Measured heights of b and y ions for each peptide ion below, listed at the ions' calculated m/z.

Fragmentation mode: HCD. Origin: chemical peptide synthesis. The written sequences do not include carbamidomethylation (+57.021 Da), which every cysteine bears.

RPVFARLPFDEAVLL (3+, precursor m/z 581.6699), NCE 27
m/z 132.102: 150 [y1+],
m/z 245.186: 200 [y2+],
m/z 600.338: 70 [b10++],
m/z 664.859: 80 [b11++],
m/z 700.378: 330 [b12++],
m/z 749.912: 999 [b13++],
m/z 806.454: 430 [b14++]

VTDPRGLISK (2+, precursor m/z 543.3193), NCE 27
m/z 147.113: 69 [y1+],
m/z 201.123: 34 [b2+],
m/z 234.145: 138 [y2+],
m/z 385.748: 999 [y7++],
m/z 493.785: 69 [y9++],
m/z 770.488: 172 [y7+],
m/z 852.494: 138 [b8+],
m/z 885.515: 34 [y8+],
m/z 939.526: 69 [b9+]

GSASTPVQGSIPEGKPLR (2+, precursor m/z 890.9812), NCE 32
m/z 145.061: 30 [b2+],
m/z 175.119: 80 [y1+],
m/z 216.098: 50 [b3+],
m/z 303.130: 60 [b4+],
m/z 385.256: 290 [y3+],
m/z 404.178: 50 [b5+],
m/z 513.351: 40 [y4+],
m/z 570.372: 190 [y5+],
m/z 591.336: 80 [y11++],
m/z 640.870: 40 [y12++],
m/z 689.396: 440 [y13++],
m/z 699.415: 40 [y6+],
m/z 728.357: 20 [b8+],
m/z 739.920: 100 [y14++],
m/z 796.468: 999 [y7+],
m/z 818.954: 20 [y16++],
m/z 872.411: 20 [b10+],
m/z 909.552: 110 [y8+],
m/z 996.584: 120 [y9+],
m/z 1053.605: 619 [y10+],
m/z 1181.664: 400 [y11+],
m/z 1280.732: 80 [y12+],
m/z 1377.785: 969 [y13+],
m/z 1478.833: 30 [y14+]

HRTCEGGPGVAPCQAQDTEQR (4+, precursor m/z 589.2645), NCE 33
m/z 175.119: 90 [y1+],
m/z 294.167: 30 [b2+],
m/z 303.178: 170 [y2+],
m/z 399.669: 80 [b7++],
m/z 424.199: 20 [y7++],
m/z 432.220: 60 [y3+],
m/z 448.196: 70 [b8++],
m/z 476.706: 909 [b9++],
m/z 526.241: 829 [b10++],
m/z 526.901: 20 [b15+++],
m/z 533.268: 270 [y4+],
m/z 561.759: 999 [b11++],
m/z 610.285: 30 [b12++],
m/z 616.770: 190 [y10++],
m/z 648.295: 410 [y5+],
m/z 684.288: 30 [b5+],
m/z 690.301: 90 [b13++],
m/z 741.310: 60 [b6+],
m/z 754.330: 50 [b14++],
m/z 776.353: 420 [y6+],
m/z 789.849: 40 [b15++],
m/z 798.331: 170 [b7+],
m/z 847.390: 380 [y7+],
m/z 952.405: 190 [b9+],
m/z 975.449: 180 [y8+],
m/z 1051.474: 100 [b10+],
m/z 1122.511: 140 [b11+],
m/z 1135.480: 50 [y9+],
m/z 1232.532: 60 [y10+]

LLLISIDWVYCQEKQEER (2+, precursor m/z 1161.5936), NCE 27
m/z 175.119: 370 [y1+],
m/z 227.175: 230 [b2+],
m/z 304.162: 200 [y2+],
m/z 340.259: 739 [b3+],
m/z 540.376: 150 [b5+],
m/z 689.358: 220 [y5+],
m/z 768.487: 230 [b7+],
m/z 777.854: 160 [y11++],
m/z 818.400: 140 [y6+],
m/z 835.367: 170 [y12++],
m/z 891.909: 210 [y13++],
m/z 935.425: 659 [y14++],
m/z 946.459: 170 [y7+],
m/z 991.967: 639 [y15++],
m/z 1048.510: 779 [y16++],
m/z 1053.634: 130 [b9+],
m/z 1105.052: 280 [y17++],
m/z 1106.490: 370 [y8+],
m/z 1269.553: 999 [y9+],
m/z 1368.621: 509 [y10+],
m/z 1554.701: 669 [y11+],
m/z 1669.728: 609 [y12+],
m/z 1782.812: 190 [y13+],
m/z 1869.844: 589 [y14+]

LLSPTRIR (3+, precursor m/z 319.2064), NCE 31
m/z 175.119: 450 [y1+],
m/z 227.175: 60 [b2+],
m/z 273.180: 20 [y4++],
m/z 288.203: 90 [y2+],
m/z 321.706: 360 [y5++],
m/z 365.222: 999 [y6++],
m/z 421.764: 569 [y7++],
m/z 444.304: 10 [y3+],
m/z 545.352: 30 [y4+],
m/z 642.405: 90 [y5+],
m/z 729.437: 30 [y6+]

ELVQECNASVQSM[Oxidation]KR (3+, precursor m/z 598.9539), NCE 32
m/z 175.119: 110 [y1+],
m/z 243.134: 300 [b2+],
m/z 303.214: 30 [y2+],
m/z 333.174: 20 [y5++],
m/z 342.202: 20 [b3+],
m/z 382.708: 20 [y6++],
m/z 426.224: 70 [y7++],
m/z 450.249: 30 [y3+],
m/z 461.742: 50 [y8++],
m/z 518.764: 100 [y9++],
m/z 537.281: 120 [y4+],
m/z 598.779: 999 [y10++],
m/z 599.304: 749 [b5+],
m/z 663.300: 310 [y11++],
m/z 665.340: 200 [y5+],
m/z 727.330: 280 [y12++],
m/z 764.408: 100 [y6+],
m/z 776.864: 170 [y13++],
m/z 833.406: 30 [y14++],
m/z 851.440: 180 [y7+],
m/z 922.477: 80 [y8+],
m/z 1036.520: 70 [y9+],
m/z 1196.551: 30 [y10+],
m/z 1325.594: 20 [y11+]